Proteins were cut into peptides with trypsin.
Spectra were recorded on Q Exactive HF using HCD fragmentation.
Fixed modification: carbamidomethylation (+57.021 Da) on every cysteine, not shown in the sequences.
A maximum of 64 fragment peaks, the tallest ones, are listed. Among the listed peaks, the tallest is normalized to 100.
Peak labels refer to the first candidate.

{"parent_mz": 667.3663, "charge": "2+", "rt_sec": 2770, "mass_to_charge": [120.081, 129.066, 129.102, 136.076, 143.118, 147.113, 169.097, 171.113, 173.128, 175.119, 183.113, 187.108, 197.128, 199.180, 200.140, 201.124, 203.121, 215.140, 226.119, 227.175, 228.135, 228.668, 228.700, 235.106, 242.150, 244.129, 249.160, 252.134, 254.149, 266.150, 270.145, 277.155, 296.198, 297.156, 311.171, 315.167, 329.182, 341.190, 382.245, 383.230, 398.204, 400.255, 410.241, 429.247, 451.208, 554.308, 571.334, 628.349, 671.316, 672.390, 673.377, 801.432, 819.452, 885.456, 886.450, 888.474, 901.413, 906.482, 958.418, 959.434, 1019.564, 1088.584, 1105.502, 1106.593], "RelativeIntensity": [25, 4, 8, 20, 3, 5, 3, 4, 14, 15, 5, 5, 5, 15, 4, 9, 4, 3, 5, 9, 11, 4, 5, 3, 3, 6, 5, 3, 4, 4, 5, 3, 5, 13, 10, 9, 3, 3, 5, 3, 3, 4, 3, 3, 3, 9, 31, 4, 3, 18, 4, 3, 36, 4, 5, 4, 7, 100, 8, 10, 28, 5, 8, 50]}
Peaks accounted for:
  175.119 y(1) +R
  571.334 y(4) +PWL
  672.390 y(5) +T
  819.452 y(6) +F
  906.482 y(7) +S
  1019.564 y(8) +L
  1106.593 y(9) +S
  129.066 b(2) +AG
  228.135 b(3) +V
  315.167 b(4) +S
  554.308 y(4)-NH3
  801.432 y(6)-H2O
  888.474 y(7)-H2O
  1088.584 y(9)-H2O
  297.156 b(4)-H2O
  410.241 b(5)-H2O
  200.140 a(3)
  169.097 int(VS-H2O)
  173.128 int(SL-CO)
  183.113 int(SL-H2O)
  187.108 int(VS)
  201.124 int(SL)
  226.119 int(GVS-H2O)
  235.106 int(SF)
  244.129 int(GVS)
  120.081 immonium F
Candidate: AGVSLSFTPWLR
Match confidence: confident
Alternative assignments: none
Calculated mass: 1332.7190 Da
Precursor mass error: -0.7 ppm
Share of listed intensity explained: 67%
Bond coverage: 8 of 11
Measured neutral mass: 1332.718 Da